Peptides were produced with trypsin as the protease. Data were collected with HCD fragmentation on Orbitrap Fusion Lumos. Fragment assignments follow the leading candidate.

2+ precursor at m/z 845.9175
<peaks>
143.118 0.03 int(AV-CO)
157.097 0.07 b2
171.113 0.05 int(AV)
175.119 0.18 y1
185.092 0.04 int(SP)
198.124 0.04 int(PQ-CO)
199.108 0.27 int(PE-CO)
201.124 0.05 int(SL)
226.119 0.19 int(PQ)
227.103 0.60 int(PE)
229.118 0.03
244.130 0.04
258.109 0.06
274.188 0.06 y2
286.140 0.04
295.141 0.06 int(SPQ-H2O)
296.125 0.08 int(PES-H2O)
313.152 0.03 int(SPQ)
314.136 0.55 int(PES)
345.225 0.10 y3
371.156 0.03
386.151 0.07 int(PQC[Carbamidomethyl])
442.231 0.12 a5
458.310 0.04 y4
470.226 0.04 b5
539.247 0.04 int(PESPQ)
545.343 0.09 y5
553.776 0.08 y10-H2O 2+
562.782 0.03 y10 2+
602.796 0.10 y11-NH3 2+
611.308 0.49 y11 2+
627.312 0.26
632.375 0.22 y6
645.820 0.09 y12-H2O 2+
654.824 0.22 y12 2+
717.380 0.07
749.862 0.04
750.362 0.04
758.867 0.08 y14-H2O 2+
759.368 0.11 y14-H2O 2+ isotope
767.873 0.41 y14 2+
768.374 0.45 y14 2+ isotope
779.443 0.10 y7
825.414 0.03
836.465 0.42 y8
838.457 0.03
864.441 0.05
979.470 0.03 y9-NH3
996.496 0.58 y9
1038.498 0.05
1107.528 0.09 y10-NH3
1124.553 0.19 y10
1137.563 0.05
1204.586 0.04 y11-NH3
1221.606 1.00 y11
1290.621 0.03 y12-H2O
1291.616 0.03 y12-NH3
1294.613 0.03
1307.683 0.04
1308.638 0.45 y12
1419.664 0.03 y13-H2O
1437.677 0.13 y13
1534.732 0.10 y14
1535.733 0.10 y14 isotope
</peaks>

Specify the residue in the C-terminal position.
Arginine, symbol R.

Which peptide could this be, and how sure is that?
{"GVPESPQC[Carbamidomethyl]GFSSLAVR": 0.99}

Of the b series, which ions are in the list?
b2 and b5.

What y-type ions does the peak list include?
y1, y2, y3, y4, y5, y6, y7, y8, y9, y10, y11, y12, y13 and y14.

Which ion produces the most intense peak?
Peak at m/z 1221.606, assigned y11: the last 11 residues (PQCGFSSLAVR), charge 1+.

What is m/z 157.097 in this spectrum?
m/z 157.097 is due to b2, that is, the first 2 residues (GV), charge 1+.